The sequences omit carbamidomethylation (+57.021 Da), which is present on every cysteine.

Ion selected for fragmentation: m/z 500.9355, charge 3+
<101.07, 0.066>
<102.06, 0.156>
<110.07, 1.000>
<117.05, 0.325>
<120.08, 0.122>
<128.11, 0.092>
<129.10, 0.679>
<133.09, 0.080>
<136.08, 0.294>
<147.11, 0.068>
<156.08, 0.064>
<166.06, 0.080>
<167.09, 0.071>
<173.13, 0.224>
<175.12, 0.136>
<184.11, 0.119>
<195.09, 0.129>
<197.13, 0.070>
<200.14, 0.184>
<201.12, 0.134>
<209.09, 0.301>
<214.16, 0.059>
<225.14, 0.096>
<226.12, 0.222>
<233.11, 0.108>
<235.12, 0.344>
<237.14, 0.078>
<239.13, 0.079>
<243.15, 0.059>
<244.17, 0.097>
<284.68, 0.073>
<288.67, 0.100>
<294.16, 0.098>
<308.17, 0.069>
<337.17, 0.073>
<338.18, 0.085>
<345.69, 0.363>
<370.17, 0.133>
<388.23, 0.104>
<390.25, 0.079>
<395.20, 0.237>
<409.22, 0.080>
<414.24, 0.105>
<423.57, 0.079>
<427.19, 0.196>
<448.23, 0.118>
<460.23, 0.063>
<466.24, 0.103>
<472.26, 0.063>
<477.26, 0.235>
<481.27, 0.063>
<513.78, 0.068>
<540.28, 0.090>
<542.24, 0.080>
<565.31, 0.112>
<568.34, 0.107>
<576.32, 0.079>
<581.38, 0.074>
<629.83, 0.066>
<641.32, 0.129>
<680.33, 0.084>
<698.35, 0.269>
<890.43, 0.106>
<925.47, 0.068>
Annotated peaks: 110.07 immonium H; 225.14 b2-H2O; 226.12 b2-NH3; 233.11 y2; 239.13 b4++; 243.15 b2; 288.67 b5++; 294.16 GHV internal; 308.17 IGH internal; 337.17 b6-NH3++; 345.69 b6++; 370.17 y3; 409.22 TIGH internal; 427.19 y4; 448.23 PHVN internal; 460.23 b4-NH3; 472.26 b9-H2O++; 477.26 b4; 481.27 b9++; 540.28 y5; 576.32 b5; 629.83 y12++; 641.32 y6; 680.33 y7-H2O; 698.35 y7; 925.47 y9
Call: NKPHVNIGTIGHVD
Estimated confidence: 99%
PTMs: none
Precursor mass error: +0.1 ppm
Intensity explained: 43%
Cleavages seen: 10 of 13
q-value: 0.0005
Neutral mass: 1499.785 Da
Termini: one end was not made by the enzyme

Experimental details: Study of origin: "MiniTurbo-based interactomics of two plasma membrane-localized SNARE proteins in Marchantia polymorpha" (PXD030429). The sample is from Marchantia polymorpha. The peptides come from proteins digested with trypsin. The fragmentation method was HCD, and the measurements were made on Q Exactive.